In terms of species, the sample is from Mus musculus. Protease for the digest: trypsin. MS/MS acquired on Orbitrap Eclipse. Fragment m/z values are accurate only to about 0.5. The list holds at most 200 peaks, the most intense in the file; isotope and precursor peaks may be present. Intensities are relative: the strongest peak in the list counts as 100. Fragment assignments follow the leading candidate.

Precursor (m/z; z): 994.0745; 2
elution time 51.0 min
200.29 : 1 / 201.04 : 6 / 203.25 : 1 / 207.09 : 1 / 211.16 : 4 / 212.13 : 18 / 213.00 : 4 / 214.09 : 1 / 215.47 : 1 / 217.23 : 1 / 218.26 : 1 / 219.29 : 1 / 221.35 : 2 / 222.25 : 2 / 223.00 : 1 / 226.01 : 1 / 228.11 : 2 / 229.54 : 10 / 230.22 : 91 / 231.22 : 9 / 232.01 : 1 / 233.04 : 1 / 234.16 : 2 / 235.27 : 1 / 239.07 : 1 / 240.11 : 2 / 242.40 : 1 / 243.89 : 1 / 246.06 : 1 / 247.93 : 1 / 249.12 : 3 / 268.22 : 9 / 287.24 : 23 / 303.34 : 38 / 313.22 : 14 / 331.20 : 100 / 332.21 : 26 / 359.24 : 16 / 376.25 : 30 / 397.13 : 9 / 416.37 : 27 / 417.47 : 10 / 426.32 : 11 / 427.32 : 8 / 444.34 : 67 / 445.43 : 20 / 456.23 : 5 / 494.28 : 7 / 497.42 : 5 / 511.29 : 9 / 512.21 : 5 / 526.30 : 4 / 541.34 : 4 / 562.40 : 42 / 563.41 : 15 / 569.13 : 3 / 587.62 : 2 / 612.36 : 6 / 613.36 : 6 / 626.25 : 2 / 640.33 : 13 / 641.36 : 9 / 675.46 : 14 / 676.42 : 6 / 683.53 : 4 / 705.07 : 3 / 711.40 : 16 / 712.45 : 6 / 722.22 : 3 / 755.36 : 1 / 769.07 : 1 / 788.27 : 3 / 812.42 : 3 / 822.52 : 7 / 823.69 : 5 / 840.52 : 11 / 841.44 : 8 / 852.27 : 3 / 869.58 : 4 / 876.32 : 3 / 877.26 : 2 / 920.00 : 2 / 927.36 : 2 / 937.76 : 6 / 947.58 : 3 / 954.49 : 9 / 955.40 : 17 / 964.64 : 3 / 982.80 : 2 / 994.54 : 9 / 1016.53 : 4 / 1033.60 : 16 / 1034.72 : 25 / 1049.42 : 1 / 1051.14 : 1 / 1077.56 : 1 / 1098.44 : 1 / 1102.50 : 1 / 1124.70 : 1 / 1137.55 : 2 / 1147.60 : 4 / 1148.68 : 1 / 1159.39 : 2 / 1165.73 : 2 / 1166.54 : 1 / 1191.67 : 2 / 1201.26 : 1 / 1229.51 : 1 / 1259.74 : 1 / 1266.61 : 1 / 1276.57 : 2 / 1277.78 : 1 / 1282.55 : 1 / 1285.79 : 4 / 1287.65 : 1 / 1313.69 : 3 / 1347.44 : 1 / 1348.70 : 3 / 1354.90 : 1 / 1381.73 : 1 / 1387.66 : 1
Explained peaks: y1 at 376.25, y2 at 562.40, y3 at 675.46, y6 at 1033.60, b1 at 331.20, b2 at 444.34, b3 at 541.34, b4 at 640.33, b5 at 711.40, b6 at 840.52, b7 at 954.49, y1-NH3 at 359.24, y6-NH3 at 1016.53, b2-H2O at 426.32, a1 at 303.34, a2 at 416.37, a4 at 612.36, a5 at 683.53, b2+i at 445.43, y2+i at 563.41, y3+i at 676.42, b5+i at 712.45
Top hit: (+229.16)-TIPVAENPNFIWK(+229.16)
Posterior probability: 99%
Alternative assignments: none close
Mods: a TMT 6/10/11-plex tag on the N-terminus and a TMT 6/10/11-plex tag on K13 | Molecular formula: C89[13C]8H149N19[15N]2O23 | Share of listed intensity explained: 50% | Bonds covered: 10 of 12 | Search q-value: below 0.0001 | Source protein: Guanylyl cyclase C (Gucy2c, Q3UWA6) | Protein positions: 404-416 | Protein's organism: Mus musculus | Precursor neutral mass: 1986.134 Da